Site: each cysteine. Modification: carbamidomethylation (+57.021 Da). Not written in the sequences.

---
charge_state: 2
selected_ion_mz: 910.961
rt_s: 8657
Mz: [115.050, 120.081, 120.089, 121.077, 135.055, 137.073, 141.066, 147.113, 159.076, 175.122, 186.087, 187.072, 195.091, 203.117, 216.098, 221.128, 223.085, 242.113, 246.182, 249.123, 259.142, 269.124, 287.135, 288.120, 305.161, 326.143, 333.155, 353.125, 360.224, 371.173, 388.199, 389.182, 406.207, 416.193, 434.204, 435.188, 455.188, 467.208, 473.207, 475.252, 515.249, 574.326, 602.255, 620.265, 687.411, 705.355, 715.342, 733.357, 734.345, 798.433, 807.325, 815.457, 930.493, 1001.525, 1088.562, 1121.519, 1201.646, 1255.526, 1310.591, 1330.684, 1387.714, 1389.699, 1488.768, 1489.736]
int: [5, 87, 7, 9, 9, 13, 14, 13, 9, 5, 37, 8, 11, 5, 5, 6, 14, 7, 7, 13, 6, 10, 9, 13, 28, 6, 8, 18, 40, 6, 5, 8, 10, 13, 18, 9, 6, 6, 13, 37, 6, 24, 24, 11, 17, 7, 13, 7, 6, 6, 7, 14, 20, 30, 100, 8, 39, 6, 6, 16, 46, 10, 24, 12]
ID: GGAFTGEISADQLVDGGVK
Conf.: 0.90
Modified residues: none
Molecular formula: C78H125N21O29
From protein: Triosephosphate isomerase (LOC112293281, A0A2K1J847)
Fragment annotation: 147.113 -> y1+ | 246.182 -> y2+ | 360.224 -> y4+ | 475.252 -> y5+ | 574.326 -> y6+ | 687.411 -> y7+ | 815.457 -> y8+ | 930.493 -> y9+ | 1001.525 -> y10+ | 1088.562 -> y11+ | 1201.646 -> y12+ | 1330.684 -> y13+ | 1387.714 -> y14+ | 1488.768 -> y15+ | 115.050 -> b2+ | 186.087 -> b3+ | 333.155 -> b4+ | 434.204 -> b5+ | 620.265 -> b7+ | 733.357 -> b8+ | 798.433 -> y8-NH3+ | 416.193 -> b5-H2O+ | 473.207 -> b6-H2O+ | 602.255 -> b7-H2O+ | 715.342 -> b8-H2O+ | 305.161 -> a4+ | 406.207 -> a5+ | 705.355 -> a8+ | 141.066 -> int TG-H2O | 159.076 -> int TG | 187.072 -> int GE | 221.128 -> int FT-CO | 249.123 -> int FT | 288.120 -> int TGE | 435.188 -> int FTGE | 120.081 -> F immonium

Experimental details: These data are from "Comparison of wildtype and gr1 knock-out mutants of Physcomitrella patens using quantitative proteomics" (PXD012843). Biological source: Physcomitrium patens. Sample conditions: material: protonema; treatment: low light; mixed genotypes: wild type background (plastid roGFP2 sensor line) and gr1 knockout. The protein sample was treated with trypsin for digestion. MS2 spectra: HCD, acquired on Q Exactive.